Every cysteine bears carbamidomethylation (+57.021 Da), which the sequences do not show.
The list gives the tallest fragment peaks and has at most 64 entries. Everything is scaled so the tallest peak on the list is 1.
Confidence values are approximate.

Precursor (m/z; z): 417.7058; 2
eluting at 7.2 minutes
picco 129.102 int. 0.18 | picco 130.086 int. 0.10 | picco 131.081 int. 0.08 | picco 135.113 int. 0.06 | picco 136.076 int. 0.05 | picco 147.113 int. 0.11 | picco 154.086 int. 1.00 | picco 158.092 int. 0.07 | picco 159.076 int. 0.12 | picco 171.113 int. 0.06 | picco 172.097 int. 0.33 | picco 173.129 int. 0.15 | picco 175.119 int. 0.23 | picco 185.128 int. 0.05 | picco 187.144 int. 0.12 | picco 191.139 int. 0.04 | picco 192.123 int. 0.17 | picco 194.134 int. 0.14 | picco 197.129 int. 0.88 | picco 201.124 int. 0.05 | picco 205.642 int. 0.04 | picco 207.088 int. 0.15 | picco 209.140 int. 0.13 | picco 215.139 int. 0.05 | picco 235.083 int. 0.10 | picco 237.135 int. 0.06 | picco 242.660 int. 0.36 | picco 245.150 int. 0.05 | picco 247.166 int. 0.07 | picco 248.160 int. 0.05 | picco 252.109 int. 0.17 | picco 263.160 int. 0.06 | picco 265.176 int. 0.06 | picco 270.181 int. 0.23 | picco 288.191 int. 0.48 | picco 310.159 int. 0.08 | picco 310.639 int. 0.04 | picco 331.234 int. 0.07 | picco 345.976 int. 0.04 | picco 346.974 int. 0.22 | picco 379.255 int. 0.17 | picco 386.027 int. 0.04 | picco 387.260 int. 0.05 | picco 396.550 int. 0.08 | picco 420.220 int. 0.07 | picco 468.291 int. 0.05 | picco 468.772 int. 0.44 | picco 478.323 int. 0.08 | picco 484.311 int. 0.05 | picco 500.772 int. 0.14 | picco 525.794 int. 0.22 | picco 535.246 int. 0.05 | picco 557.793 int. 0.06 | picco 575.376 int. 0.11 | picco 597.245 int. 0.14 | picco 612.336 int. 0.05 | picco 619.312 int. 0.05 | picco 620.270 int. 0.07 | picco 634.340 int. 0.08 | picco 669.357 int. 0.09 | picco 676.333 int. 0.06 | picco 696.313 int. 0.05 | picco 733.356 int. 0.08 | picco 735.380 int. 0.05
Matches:
  TGGPM[+15.9949]EVK, probability 0.90
Molecular formula: C34H59N9O13S; Theoretical neutral mass: 833.3953 Da; Matched intensity: 11%; Backbone bonds with an ion: 4 of 7; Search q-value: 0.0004; From protein: Eukaryotic translation initiation factor 4E type 1B (EIF4E1B, A6NMX2); Species: Homo sapiens; Neutral mass: 833.397 Da; Order taken from the database: P4-V7
Fragment assignments: 129.102: y1-H2O+ | 130.086: y1-NH3+ | 131.081: a2+ | 147.113: y1+ | 159.076: b2+ | 310.159: y5++ | 612.336: y6-CH4SO+ | 619.312: y5+ | 669.357: y7-CH4SO+ | 676.333: y6+ | 733.356: y7+

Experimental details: Species sampled: Homo sapiens. Conditions of this sample: material: oocyte (single cell); time: germinal vesicle stage; treatment: none (immature). Protein digestion was performed with trypsin. MS2 spectra: HCD, acquired on Q Exactive HF.